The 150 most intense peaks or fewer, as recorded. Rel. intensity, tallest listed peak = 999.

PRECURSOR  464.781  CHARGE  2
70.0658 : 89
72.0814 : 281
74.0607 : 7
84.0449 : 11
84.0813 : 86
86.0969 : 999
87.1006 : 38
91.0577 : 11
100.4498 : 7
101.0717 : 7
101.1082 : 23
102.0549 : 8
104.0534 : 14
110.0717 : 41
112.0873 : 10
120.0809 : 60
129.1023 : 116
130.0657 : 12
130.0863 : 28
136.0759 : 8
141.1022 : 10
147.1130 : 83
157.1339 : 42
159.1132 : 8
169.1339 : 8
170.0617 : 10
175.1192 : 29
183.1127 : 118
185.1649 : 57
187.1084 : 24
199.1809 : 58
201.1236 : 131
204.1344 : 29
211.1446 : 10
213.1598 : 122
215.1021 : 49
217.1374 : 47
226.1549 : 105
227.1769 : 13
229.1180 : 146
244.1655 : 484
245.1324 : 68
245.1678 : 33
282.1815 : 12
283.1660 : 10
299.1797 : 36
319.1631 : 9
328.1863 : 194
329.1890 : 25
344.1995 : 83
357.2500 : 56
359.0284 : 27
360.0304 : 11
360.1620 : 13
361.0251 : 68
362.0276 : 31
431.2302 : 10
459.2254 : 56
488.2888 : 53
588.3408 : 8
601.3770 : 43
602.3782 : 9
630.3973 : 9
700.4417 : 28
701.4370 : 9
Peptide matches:
#1 LDVIMLPK, 99%
Elemental formula: C43H77N9O11S
Calculated monoisotopic mass: 927.5463 Da
Share of listed intensity explained: 82%
Bonds covered: 6 of 7
Source protein: Beta-methylmalyl-CoA/L-malyl-CoA lyase (SAMN04488557_3705, A0A1I7NV08)
Precursor neutral mass: 927.547 Da
Order not fixed by the main ion series: L1-D2
Labelled peaks: 70.0658 (immonium P) | 72.0814 (immonium V) | 84.0813 (immonium K-NH3) | 86.0969 (immonium L/I) | 87.1006 (immonium L/I 13C) | 101.1082 (immonium K) | 104.0534 (immonium M) | 129.1023 (y1-H2O+) | 130.0863 (y1-NH3+) | 147.1130 (y1+) | 185.1649 (internal VI-CO) | 187.1084 (internal DV-CO) | 201.1236 (a2+) | 211.1446 (internal LP) | 213.1598 (internal VI) | 215.1021 (internal DV) | 217.1374 (internal IM-CO) | 226.1549 (y2-H2O+) | 229.1180 (b2+) | 244.1655 (y2+) | 245.1324 (internal IM) | 245.1678 (y2+ 13C) | 328.1863 (b3+) | 329.1890 (b3+ 13C) | 344.1995 (internal VIM) | 357.2500 (y3+) | 459.2254 (internal DVIM) | 488.2888 (y4+) | 601.3770 (y5+) | 602.3782 (y5+ 13C) | 700.4417 (y6+)

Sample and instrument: Species of origin: Hyphomicrobium sp. MC8b. Recorded for this sample: strain: MC8b; material: cells; medium: mineral minimal medium; time: exponential phase; genome: PRJEB40967. Proteolysis was carried out with trypsin. Instrument of acquisition: Q Exactive HF.